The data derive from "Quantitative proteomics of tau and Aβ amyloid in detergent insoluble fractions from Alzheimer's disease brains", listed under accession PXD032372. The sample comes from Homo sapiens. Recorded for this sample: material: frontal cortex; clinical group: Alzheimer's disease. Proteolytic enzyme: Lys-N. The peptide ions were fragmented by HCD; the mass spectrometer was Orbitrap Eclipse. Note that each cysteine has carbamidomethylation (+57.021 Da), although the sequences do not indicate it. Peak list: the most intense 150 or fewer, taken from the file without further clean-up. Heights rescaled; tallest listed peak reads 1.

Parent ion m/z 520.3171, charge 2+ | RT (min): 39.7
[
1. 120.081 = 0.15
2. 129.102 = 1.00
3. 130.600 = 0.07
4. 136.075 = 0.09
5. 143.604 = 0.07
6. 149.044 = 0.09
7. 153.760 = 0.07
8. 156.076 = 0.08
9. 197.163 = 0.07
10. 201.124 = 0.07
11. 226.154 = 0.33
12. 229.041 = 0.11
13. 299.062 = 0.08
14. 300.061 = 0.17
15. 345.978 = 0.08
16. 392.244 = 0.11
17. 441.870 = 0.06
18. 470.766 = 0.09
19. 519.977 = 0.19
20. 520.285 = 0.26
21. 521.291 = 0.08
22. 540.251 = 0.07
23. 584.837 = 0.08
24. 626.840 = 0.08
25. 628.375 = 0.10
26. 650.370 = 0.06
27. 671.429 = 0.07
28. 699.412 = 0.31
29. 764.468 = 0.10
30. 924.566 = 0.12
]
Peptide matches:
- KFGPVVAPKP, probability 0.90
Chemical formula: C51H82N12O11
Intensity explained: 26%
From protein: Zyxin (ZYX, Q15942)
Position in protein: 25-34
Species: Homo sapiens
Neutral mass: 1038.620 Da
Residues whose order the peaks leave open: K1-F2, G3-V6, P8-K9
Peak identities:
226.154,y2-H2O
699.412,b7
120.081,Imm-F
924.566,b9
628.375,b6
764.468,y8